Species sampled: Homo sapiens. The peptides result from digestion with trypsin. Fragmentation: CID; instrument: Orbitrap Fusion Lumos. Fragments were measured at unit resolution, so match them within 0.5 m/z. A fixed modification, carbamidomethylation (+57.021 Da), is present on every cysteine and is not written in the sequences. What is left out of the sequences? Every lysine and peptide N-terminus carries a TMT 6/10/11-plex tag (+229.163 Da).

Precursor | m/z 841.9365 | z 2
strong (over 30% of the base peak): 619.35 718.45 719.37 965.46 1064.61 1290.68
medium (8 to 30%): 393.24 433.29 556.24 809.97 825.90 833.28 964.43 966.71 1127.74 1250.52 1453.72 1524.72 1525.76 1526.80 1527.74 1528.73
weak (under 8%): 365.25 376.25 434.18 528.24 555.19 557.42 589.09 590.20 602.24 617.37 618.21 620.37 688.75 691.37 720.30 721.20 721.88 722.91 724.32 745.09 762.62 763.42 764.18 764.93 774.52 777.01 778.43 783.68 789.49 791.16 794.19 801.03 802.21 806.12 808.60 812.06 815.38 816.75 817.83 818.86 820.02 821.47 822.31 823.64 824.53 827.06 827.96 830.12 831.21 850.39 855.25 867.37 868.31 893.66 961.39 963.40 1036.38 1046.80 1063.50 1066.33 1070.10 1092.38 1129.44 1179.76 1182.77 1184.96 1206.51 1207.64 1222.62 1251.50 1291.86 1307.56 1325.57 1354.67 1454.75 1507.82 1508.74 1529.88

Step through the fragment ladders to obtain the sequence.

The 2+ precursor ion, m/z 841.9365, has neutral mass 1681.858 Da.

The y-ion series, read from the C-terminus, with a start of 19.018 (water plus a proton):
y1 376.25: +357.23 = K(+229.16)
y2 433.29: +57.04 = G
y3 619.35: +186.06 = W
y4 718.45: +99.10 = V
y6 964.43: +245.98 = a gap, perhaps D + M, or F + V, or M(+15.99) + V
y7 1127.74: +163.31 = Y
y8 1290.68: +162.94 = Y
The gap from the last y ion to the whole peptide (MH+) is 392.19, which corresponds to Y with the terminal +229.16

b series, N-terminal residue first, counted from a proton (1.007):
b1 393.24: +392.23 = Y with the terminal +229.16
b2 556.24: +163.00 = Y
b4 850.39: +294.15 = a gap, perhaps F + F, or F + M(+15.99), or M + Y, or M(+15.99) + M(+15.99)
b5 965.46: +115.07 = D
b6 1064.61: +99.15 = V
b7 1250.52: +185.91 = W
b8 1307.56: +57.04 = G
From the last b ion to the whole peptide (MH+, less water): 357.30 = K(+229.16)

b 850.39 plus y 964.43 differs from the neutral mass plus two protons by 130.95 = M

The matching sequence is YYYMDVWGK, which has a calculated mass of 1681.858 Da.

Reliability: 99%
Annotated peaks:
376.25 → y1
433.29 → y2
619.35 → y3
718.45 → y4
964.43 → y6
1127.74 → y7
1290.68 → y8
393.24 → b1
556.24 → b2
850.39 → b4
965.46 → b5
1064.61 → b6
1250.52 → b7
1307.56 → b8
815.38 → y5-H2O
365.25 → a1
528.24 → a2
691.37 → a3
1222.62 → a7
434.18 → y2 M+1
557.42 → b2 M+1
620.37 → y3 M+1
1251.50 → b7 M+1
1291.86 → y8 M+1